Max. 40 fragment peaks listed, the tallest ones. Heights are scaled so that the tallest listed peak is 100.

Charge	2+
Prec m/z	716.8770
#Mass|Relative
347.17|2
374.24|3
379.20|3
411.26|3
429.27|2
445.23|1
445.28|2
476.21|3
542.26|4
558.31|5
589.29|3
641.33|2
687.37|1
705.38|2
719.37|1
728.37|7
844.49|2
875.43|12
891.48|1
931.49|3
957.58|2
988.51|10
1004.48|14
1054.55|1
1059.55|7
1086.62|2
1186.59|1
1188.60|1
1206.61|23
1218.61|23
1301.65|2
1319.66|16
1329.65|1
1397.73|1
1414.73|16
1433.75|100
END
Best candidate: LTK[hydroxyisobutyryl]EFSVYMTK - 0.90
Modified residues: hydroxyisobutyrylation on K3; Formula: C66H105N13O20S; Monoisotopic mass: 1431.7320 Da; Error: +5.2 ppm; Bond coverage: 8 of 10; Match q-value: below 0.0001; Species: Mus musculus; Observed mass: 1431.739 Da
Peak labels: y3 at 379.20; b3-H2O at 411.26; b3 at 429.27; int(TK[hydroxyisobutyryl]E) at 445.23; y4 at 542.26; b4 at 558.31; y5 at 641.33; b5-H2O at 687.37; b5 at 705.38; y6 at 728.37; y7 at 875.43; b7 at 891.48; y8 at 1004.48; b8 at 1054.55; y9 at 1218.61; y10-H2O at 1301.65; y10 at 1319.66

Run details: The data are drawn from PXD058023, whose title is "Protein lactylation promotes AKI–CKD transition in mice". Organism(s): Mus musculus. Recorded for this sample: material: kidney. Enzymatic digestion was performed using trypsin. The data come from timsTOF Pro. Note that fragments of known charge are reported as if singly charged.